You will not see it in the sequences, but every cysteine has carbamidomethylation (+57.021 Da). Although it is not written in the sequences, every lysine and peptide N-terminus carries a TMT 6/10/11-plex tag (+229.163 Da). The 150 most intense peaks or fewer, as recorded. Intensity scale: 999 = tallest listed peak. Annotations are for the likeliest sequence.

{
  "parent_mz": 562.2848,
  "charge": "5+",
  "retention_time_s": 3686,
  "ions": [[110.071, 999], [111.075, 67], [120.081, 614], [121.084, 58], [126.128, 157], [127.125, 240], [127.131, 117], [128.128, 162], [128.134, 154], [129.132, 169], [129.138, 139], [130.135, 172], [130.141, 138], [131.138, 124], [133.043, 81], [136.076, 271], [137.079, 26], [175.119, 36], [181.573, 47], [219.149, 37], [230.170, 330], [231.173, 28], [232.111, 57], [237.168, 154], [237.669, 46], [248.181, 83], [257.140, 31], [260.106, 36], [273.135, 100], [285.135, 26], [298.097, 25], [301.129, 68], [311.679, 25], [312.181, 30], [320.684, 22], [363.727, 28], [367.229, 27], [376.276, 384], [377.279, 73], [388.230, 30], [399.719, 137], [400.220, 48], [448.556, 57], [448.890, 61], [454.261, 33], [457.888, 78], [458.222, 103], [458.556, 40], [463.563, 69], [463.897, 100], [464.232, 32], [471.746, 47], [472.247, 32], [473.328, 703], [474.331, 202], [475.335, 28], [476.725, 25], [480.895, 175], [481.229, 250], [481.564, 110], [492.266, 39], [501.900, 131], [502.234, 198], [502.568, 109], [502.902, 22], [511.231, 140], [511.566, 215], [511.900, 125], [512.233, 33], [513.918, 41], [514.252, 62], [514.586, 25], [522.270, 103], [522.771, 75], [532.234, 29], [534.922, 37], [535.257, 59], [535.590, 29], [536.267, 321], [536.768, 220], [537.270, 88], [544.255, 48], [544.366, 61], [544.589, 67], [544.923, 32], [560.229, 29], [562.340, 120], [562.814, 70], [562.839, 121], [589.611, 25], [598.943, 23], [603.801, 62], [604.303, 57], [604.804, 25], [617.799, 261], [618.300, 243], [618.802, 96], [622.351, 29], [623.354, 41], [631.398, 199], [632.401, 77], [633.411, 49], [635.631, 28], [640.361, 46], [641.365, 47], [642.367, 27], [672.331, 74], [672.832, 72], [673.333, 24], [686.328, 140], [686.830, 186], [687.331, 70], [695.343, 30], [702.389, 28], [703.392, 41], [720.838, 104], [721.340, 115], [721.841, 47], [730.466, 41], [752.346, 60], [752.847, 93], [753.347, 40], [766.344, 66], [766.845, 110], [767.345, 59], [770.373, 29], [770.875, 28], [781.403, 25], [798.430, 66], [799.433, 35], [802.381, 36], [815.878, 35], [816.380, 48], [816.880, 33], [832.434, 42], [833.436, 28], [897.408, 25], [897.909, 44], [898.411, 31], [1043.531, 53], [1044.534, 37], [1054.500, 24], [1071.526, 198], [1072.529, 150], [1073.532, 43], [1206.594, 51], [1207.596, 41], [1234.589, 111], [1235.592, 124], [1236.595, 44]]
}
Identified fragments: imm. H at 110.071, imm. H isotope at 111.075, imm. F at 120.081, imm. F isotope at 121.084, reporter ion at 126.128, reporter ion at 127.125, reporter ion at 127.131, reporter ion at 128.128, reporter ion at 128.134, reporter ion at 129.132, reporter ion at 129.138, reporter ion at 130.135, reporter ion at 130.141, reporter ion at 131.138, imm. C(cam) at 133.043, imm. Y at 136.076, imm. Y isotope at 137.079, whole tag at 230.170, whole tag isotope at 231.173, int(CV-CO) at 232.111, y2++ at 237.168, y2++ isotope at 237.669, int(HF-CO) at 257.140, int(CV) at 260.106, int(YH-CO) at 273.135, int(HF) at 285.135, int(HC) at 298.097, int(YH) at 301.129, y1 at 376.276, y1 isotope at 377.279, b5++ at 399.719, b5++ isotope at 400.220, b10+++ at 457.888, b10+++ isotope at 458.222, b10+++ 2nd isotope at 458.556, b7++ at 471.746, b7++ isotope at 472.247, y2 at 473.328, y2 isotope at 474.331, y2 2nd isotope at 475.335, b11+++ at 511.231, b11+++ isotope at 511.566, b11+++ 2nd isotope at 511.900, b11+++ 3rd isotope at 512.233, b8++ at 536.267, b8++ isotope at 536.768, b8++ 2nd isotope at 537.270, b12+++ at 544.255, y3 at 544.366, b12+++ isotope at 544.589, b12+++ 2nd isotope at 544.923, int(YHCV) at 560.229, b9++ at 617.799, b9++ isotope at 618.300, b9++ 2nd isotope at 618.802, y4 at 631.398, y4 isotope at 632.401, b10++ at 686.328, b10++ isotope at 686.830, b10++ 2nd isotope at 687.331, y5 at 730.466, b11++ at 766.344, b11++ isotope at 766.845, b11++ 2nd isotope at 767.345, b5-NH3 at 781.403, b5 at 798.430, b5 isotope at 799.433, b12++ at 815.878, b12++ isotope at 816.380, b12++ 2nd isotope at 816.880, b13++ at 897.408, b13++ isotope at 897.909, b13++ 2nd isotope at 898.411, a8 at 1043.531, a8 isotope at 1044.534, b8-NH3 at 1054.500, b8 at 1071.526, b8 isotope at 1072.529, b8 2nd isotope at 1073.532, a9 at 1206.594, a9 isotope at 1207.596, b9 at 1234.589, b9 isotope at 1235.592, b9 2nd isotope at 1236.595
Proposed sequence: PRAEDSGEYHCVYHFVSAPK (prob. 99%)
Modifications: only the fixed ones; Mass error: -0.9 ppm; Intensity explained: 73%; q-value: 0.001; From protein: Neuroplastin (Nptn, P97300); Location: 207-226; Protein's organism: Mus musculus; Order not shown by the fragments: P1-D5, S6-G7, H14-F15

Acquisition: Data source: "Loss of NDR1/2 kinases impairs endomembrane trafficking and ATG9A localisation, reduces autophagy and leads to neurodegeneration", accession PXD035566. The sample was sourced from Mus musculus. Conditions of this sample: strain: C57BL/6J background; material: hippocampus; time: postnatal day 20; extract: total proteome (phospho-enrichment flow-through), high-pH reversed-phase fraction; tmt mix: 5 control and 5 Ndr1/2 double knockout hippocampi; fraction: high-pH fraction 4. Digestion enzyme: trypsin. Recorded with HCD fragmentation (instrument: Orbitrap Eclipse).